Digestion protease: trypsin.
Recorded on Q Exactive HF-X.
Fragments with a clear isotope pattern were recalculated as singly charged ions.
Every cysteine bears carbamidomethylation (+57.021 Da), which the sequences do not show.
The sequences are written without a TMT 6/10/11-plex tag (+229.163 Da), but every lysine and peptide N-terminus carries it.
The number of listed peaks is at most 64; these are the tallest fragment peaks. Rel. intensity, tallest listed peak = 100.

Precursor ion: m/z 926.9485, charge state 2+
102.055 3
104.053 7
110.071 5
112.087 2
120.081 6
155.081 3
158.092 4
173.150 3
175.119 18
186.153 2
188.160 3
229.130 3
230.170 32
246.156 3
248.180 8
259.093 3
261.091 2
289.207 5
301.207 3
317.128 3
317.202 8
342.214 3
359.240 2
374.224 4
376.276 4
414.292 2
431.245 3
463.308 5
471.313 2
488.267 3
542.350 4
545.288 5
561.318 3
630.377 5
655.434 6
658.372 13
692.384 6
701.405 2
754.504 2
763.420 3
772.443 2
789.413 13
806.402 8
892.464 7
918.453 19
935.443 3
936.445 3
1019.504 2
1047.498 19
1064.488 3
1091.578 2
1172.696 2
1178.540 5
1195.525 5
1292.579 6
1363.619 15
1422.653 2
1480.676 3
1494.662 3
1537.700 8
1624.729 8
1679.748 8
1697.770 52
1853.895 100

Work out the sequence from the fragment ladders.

The 2+ precursor ion, m/z 926.9485, has neutral mass 1851.882 Da.

y series, C-terminal end first, starting from the mass of water plus a proton (19.018):
y1 175.119: +156.101 = R
y2 246.156: +71.037 = A
y3 359.240: +113.084 = L/I
y5 561.318: +202.078 = a gap that may be A + M, or D + S, or T + T (this step gives no order)
y7 806.402: +245.084 = a gap that may be M + N (this step gives no order)
y8 935.443: +129.041 = E
y9 1064.488: +129.045 = E
y10 1195.525: +131.037 = M
y? 1422.653: +227.128 = a gap that may be A + R, or L/I + N, or Q + V (this step gives no order)
Interval from the last y ion to the full peptide (MH+): 430.24 = a gap that may be N + S, after taking off the terminal +229.16 (this step gives no order)

The b ladder begins at 1.007 (a proton) and is read from the N-terminus:
b1 317.202: +316.195 = S with the terminal +229.16
b2 374.224: +57.022 = G
b3 431.245: +57.021 = G
b4 488.267: +57.022 = G
b5 545.288: +57.021 = G
b6 658.372: +113.084 = L/I
b7 789.413: +131.041 = M
b8 918.453: +129.040 = E
b9 1047.498: +129.045 = E
b10 1178.540: +131.042 = M
b11 1292.579: +114.039 = N
b12 1363.619: +71.040 = A
b13 1494.662: +131.043 = M
The last b ion falls 340.22 short of MH+ minus water, which corresponds to an open gap

The peptide matched here is SGGGGLMEEMNAMLAR; its mass is calculated as 1851.884 Da. The ladders do not distinguish L from I.

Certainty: high, 99%
Fragment ions: imm(E) (102.055), imm(M) (104.053), imm(R-NH3) (112.087), y1-NH3 (158.092), y1 (175.119), y2-NH3 (229.130), intact tag (230.170), y2 (246.156), a1 (289.207), int(MNA) (317.128), b1 (317.202), y3-NH3 (342.214), y3 (359.240), b2 (374.224), b3 (431.245), b4 (488.267), b5 (545.288), y5 (561.318), a6 (630.377), b6 (658.372), b7 (789.413), y7 (806.402), b8 (918.453), y8 (935.443), y8 iso1 (936.445), a9 (1019.504), b9 (1047.498), y9 (1064.488), b10 (1178.540), y10 (1195.525), b11 (1292.579), b12 (1363.619), y13 (1422.653), b13 (1494.662)